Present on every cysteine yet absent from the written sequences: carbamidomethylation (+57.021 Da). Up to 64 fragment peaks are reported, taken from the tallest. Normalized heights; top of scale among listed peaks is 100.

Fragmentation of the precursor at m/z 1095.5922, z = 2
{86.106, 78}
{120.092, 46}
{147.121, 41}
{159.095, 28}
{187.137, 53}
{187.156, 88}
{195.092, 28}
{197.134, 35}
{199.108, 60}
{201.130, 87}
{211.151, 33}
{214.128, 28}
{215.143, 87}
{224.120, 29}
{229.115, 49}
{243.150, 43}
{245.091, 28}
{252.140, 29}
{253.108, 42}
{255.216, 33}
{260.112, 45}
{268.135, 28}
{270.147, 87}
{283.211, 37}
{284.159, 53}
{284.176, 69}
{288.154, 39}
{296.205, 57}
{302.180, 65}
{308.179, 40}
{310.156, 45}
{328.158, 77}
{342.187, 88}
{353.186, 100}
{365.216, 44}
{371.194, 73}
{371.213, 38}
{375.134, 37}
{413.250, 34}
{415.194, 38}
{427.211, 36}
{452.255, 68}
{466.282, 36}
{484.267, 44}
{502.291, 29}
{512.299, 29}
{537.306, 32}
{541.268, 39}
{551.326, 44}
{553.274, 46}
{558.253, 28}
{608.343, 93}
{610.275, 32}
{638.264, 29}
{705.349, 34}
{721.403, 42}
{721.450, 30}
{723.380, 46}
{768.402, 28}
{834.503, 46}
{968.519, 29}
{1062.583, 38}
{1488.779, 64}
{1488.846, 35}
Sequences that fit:
#1 TLSSLLSPTEVNNLLGVSAFK, probability 0.99
Modifications: none
Elemental formula: C98H164N24O32
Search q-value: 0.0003
Neutral mass: 2189.170 Da
Explained peaks:
{86.106, 78} "unassigned"
{120.092, 46} "unassigned"
{147.121, 41} "unassigned"
{159.095, 28} "unassigned"
{187.137, 53} "a2"
{187.156, 88} "unassigned"
{195.092, 28} "unassigned"
{197.134, 35} "b2-18"
{199.108, 60} "unassigned"
{201.130, 87} "unassigned"
{211.151, 33} "unassigned"
{214.128, 28} "unassigned"
{215.143, 87} "b2"
{224.120, 29} "unassigned"
{229.115, 49} "unassigned"
{243.150, 43} "unassigned"
{245.091, 28} "unassigned"
{252.140, 29} "unassigned"
{253.108, 42} "unassigned"
{255.216, 33} "unassigned"
{260.112, 45} "unassigned"
{268.135, 28} "unassigned"
{270.147, 87} "int(LSS-18)"
{283.211, 37} "unassigned"
{284.159, 53} "b3-18"
{284.176, 69} "unassigned"
{288.154, 39} "int(LSS)"
{296.205, 57} "unassigned"
{302.180, 65} "b3"
{308.179, 40} "unassigned"
{310.156, 45} "unassigned"
{328.158, 77} "int(VNN)"
{342.187, 88} "unassigned"
{353.186, 100} "unassigned"
{365.216, 44} "y3"
{371.194, 73} "b4-18"
{371.213, 38} "unassigned"
{375.134, 37} "unassigned"
{413.250, 34} "unassigned"
{415.194, 38} "unassigned"
{427.211, 36} "unassigned"
{452.255, 68} "y4"
{466.282, 36} "unassigned"
{484.267, 44} "b5-18"
{502.291, 29} "b5"
{512.299, 29} "unassigned"
{537.306, 32} "unassigned"
{541.268, 39} "int(PTEVN)"
{551.326, 44} "y5"
{553.274, 46} "unassigned"
{558.253, 28} "unassigned"
{608.343, 93} "y6"
{610.275, 32} "unassigned"
{638.264, 29} "unassigned"
{705.349, 34} "unassigned"
{721.403, 42} "y7"
{721.450, 30} "unassigned"
{723.380, 46} "unassigned"
{768.402, 28} "unassigned"
{834.503, 46} "y8"
{968.519, 29} "unassigned"
{1062.583, 38} "y10"
{1488.779, 64} "y14"
{1488.846, 35} "unassigned"

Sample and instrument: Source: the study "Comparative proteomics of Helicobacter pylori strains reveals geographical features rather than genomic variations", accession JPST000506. Sample conditions: organism: Helicobacter pylori. Digest: trypsin.